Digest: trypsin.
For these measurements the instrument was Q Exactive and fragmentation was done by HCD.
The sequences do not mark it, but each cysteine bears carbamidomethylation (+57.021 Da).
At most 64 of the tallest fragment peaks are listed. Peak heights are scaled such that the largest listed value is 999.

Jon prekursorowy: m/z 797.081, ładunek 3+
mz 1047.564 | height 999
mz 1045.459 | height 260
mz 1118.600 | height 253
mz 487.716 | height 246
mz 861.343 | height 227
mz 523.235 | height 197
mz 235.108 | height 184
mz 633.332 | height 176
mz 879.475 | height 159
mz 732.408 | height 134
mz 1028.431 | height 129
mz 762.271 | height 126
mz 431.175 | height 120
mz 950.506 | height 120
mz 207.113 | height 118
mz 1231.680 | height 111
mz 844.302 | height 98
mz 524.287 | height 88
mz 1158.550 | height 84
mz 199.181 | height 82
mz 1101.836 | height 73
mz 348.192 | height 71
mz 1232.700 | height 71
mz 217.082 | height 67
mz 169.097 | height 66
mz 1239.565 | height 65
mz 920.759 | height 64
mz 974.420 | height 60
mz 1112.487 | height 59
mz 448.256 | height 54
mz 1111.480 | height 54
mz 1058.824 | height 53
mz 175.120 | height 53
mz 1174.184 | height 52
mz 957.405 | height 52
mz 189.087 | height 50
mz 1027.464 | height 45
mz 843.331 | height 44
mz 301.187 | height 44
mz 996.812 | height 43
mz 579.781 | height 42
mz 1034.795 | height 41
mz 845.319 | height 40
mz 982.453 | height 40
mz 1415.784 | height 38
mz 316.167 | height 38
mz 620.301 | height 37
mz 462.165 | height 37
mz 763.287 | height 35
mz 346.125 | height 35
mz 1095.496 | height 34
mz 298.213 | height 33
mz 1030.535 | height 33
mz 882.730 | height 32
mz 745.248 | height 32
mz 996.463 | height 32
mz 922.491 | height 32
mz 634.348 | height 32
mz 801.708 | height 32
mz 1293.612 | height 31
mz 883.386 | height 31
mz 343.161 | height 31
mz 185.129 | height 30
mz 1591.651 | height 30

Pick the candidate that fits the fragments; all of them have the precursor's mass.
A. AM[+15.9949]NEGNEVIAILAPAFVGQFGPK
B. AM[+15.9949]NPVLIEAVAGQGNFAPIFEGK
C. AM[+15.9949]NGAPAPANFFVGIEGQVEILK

A, i.e. AM[+15.9949]NEGNEVIAILAPAFVGQFGPK. Count the b and y ions that match: 17 for A, 0 for B and 0 for C.

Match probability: 0.99
Fragment annotation: 169.097 (int AP) | 185.129 (int IA) | 298.213 (int IAI) | 301.187 (y(3)) | 316.167 (int PAF) | 343.161 (int NEV) | 448.256 (y(4)) | 462.165 (b(4)) | 524.287 (y(10)++) | 633.332 (y(6)) | 732.408 (y(7)) | 745.248 (b(7)-NH3) | 762.271 (b(7)) | 843.331 (b(8)-H2O) | 844.302 (b(8)-NH3) | 861.343 (b(8)) | 879.475 (y(8)) | 950.506 (y(9)) | 957.405 (b(9)-NH3) | 974.420 (b(9)) | 1027.464 (b(10)-H2O) | 1028.431 (b(10)-NH3) | 1030.535 (y(10)-NH3) | 1045.459 (b(10)) | 1047.564 (y(10)) | 1118.600 (y(11)) | 1158.550 (b(11)) | 1231.680 (y(12)) | 1415.784 (y(14))